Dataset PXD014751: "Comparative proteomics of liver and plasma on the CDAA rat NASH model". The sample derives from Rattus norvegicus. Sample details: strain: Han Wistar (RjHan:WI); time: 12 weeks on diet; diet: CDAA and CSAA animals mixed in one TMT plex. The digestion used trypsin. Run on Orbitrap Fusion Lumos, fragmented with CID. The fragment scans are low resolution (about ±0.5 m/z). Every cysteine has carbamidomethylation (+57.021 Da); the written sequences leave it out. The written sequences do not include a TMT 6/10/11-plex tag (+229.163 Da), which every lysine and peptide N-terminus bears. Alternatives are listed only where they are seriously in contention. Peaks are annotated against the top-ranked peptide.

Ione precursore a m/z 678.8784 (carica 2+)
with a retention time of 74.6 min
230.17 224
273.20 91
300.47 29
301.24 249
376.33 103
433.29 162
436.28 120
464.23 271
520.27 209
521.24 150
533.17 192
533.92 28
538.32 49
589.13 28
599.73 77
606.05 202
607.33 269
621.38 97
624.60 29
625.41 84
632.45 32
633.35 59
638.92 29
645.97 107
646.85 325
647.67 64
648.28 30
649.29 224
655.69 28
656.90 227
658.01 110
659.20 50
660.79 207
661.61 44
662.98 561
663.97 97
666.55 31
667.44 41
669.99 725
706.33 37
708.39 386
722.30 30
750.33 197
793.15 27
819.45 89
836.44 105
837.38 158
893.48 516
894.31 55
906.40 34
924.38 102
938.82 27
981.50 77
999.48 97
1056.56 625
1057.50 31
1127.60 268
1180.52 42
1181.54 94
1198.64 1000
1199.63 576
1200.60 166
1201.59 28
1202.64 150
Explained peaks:
376.33,y1
433.29,y2
520.27,y3
607.33,y4
708.39,y5
836.44,y6
893.48,y7
1056.56,y8
301.24,b1
464.23,b2
521.24,b3
649.29,b4
750.33,b5
837.38,b6
924.38,b7
981.50,b8
906.40,b7-H2O
273.20,a1
436.28,a2
722.30,a5
819.45,y6-NH3 or b6-H2O
669.99,precursor-H2O^2
894.31,y7 M+1
1057.50,y8 M+1
Best hit: AYGQTSSGK - 99%
Modifications: only the fixed ones
Formula: C53[13C]8H99N13[15N]2O19
Theoretical neutral mass: 1355.7451 Da
Error: -2.1 ppm
Share of listed intensity explained: 47%
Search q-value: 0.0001
Residues the ladder does not order: none